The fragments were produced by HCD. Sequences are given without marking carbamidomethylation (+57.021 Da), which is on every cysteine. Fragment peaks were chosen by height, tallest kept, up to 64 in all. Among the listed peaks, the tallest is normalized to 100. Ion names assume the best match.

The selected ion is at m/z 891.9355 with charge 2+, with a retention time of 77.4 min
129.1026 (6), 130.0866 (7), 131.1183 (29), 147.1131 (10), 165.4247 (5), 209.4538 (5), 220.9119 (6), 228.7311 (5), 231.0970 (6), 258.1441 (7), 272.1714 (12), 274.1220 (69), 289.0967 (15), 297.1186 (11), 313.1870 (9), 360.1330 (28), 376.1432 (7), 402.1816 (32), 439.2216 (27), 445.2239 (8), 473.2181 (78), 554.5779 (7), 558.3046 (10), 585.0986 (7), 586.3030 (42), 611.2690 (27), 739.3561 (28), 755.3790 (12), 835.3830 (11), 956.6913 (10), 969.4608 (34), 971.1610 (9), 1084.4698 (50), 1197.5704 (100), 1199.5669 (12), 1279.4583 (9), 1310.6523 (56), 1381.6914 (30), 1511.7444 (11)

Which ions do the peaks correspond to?
- y(1)-18, 129.1026
- y(1)-17, 130.0866
- y(1), 147.1131
- int(ET), 231.0970
- y(2)-18, 258.1441
- b(2), 274.1220
- int(CQ), 289.0967
- int(QAI), 313.1870
- int(CQA), 360.1330
- b(3), 402.1816
- y(3), 439.2216
- a(4), 445.2239
- b(4), 473.2181
- a(5), 558.3046
- b(5), 586.3030
- y(5), 611.2690
- y(6), 739.3561
- y(13)^2, 755.3790
- y(14)^2, 835.3830
- y(8), 969.4608
- y(9), 1084.4698
- y(10), 1197.5704
- y(11), 1310.6523
- y(12), 1381.6914

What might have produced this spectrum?
#1 LCQAILDETKGDYEK | 0.99

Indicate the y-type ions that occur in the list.
y1, y3, y5, y6, y8, y9, y10, y11, y12, y13 and y14.